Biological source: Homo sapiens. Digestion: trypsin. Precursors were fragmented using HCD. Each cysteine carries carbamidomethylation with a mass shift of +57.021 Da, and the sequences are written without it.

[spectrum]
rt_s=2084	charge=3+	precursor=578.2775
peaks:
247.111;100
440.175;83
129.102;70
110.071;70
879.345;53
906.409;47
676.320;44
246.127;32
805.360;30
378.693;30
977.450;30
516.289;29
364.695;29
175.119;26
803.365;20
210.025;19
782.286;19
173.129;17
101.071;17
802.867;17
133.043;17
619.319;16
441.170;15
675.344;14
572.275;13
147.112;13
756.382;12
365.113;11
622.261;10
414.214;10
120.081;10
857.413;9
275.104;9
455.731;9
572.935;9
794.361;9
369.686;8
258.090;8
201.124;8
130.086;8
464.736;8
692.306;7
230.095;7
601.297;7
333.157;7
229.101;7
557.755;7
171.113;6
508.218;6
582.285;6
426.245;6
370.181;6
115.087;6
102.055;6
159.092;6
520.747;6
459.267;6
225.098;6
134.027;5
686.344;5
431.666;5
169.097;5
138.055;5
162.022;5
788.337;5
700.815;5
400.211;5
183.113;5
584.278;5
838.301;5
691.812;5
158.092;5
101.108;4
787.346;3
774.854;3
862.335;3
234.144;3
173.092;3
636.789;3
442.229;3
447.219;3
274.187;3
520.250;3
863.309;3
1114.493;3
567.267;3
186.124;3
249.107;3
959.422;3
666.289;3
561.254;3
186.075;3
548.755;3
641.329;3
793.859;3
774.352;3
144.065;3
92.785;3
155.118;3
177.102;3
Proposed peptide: KGFQASHATECGGQVR
Probability correct: 99%
PTMs: only the fixed ones
Calculated mass: 1731.8111 Da
Precursor mass error: -0.2 ppm
Share of listed intensity explained: 46%
Bonds covered: 14 of 15
From protein: Bone morphogenetic protein 1 (BMP1, P13497)
Protein's organism: Homo sapiens
Residues whose order the peaks leave open: A5-S6
Peak identities:
H immonium: 110.07
y8: 906.41
y6: 676.32
y7: 805.36
b7^2: 378.69
y9: 977.45
y5: 516.29
y1: 175.12
y15^2 13C: 803.37
Q immonium: 101.07
y15^2: 802.87
C(cam) immonium: 133.04
b6: 619.32
precursor-18^3: 572.28
b7: 756.38
b8^2: 414.21
F immonium: 120.08
b9-18^2: 455.73
y15-17^2: 794.36
b7-18^2: 369.69
b9^2: 464.74
y13-17^2: 692.31
internal GFQ: 333.16
y10^2: 557.76
b7-17^2: 370.18
E immonium: 102.06
b10-17^2: 520.75
y4: 459.27
internal SH: 225.10
b2-17: 169.10
y7-17: 788.34
y13^2: 700.82
y13-18^2: 691.81
y1-17: 158.09
a1: 101.11
y7-18: 787.35
y14^2 13C: 774.85
internal AT: 173.09
y12^2: 636.79
y2: 274.19
b10-18^2: 520.25
y10: 1114.49
b2: 186.12
b13^2: 666.29
y10-18^2: 548.76
y15-18^2: 793.86
y14^2: 774.35